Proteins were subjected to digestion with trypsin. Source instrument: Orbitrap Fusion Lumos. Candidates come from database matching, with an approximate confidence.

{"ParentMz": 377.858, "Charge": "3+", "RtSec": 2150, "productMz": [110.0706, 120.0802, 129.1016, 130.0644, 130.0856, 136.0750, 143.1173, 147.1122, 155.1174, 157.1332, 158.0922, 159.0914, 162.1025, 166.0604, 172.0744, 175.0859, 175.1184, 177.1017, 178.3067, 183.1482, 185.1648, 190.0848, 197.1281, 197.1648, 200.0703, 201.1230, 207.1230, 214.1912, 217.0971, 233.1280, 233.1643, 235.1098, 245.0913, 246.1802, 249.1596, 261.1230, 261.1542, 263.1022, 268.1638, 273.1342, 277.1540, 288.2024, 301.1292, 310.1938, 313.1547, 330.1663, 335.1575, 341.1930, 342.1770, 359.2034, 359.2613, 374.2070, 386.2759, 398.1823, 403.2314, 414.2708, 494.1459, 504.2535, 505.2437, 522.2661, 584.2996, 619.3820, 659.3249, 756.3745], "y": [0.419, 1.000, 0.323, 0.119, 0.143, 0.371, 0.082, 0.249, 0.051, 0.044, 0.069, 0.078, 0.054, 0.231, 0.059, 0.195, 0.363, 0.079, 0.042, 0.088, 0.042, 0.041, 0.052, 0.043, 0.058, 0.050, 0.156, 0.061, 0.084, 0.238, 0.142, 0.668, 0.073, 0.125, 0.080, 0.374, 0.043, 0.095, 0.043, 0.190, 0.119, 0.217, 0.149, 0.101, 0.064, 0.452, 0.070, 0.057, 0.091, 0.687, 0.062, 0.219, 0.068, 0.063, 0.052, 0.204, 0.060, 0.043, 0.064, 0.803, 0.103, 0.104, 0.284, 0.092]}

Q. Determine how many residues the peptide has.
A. 9 residues.

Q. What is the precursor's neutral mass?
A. (m/z − 1.00728) × 3 = 1130.552 Da.

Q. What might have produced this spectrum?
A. DFIPHYPSR
Certainty: almost certain

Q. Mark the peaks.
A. {"110.0706": "imm(H)", "120.0802": "imm(F)", "136.0750": "imm(Y)", "158.0922": "y1-17", "175.1184": "y1", "233.1280": "internal YP-28", "235.1098": "a2", "245.0913": "b2-18", "261.1230": "internal YP", "263.1022": "b2", "273.1342": "internal HY-28", "301.1292": "internal HY", "330.1663": "y5^2", "341.1930": "y3-18", "342.1770": "y3-17", "359.2034": "y3", "398.1823": "internal PHY", "504.2535": "y4-18", "505.2437": "y4-17", "522.2661": "y4", "659.3249": "y5", "756.3745": "y6"}

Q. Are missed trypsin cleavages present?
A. No site was missed.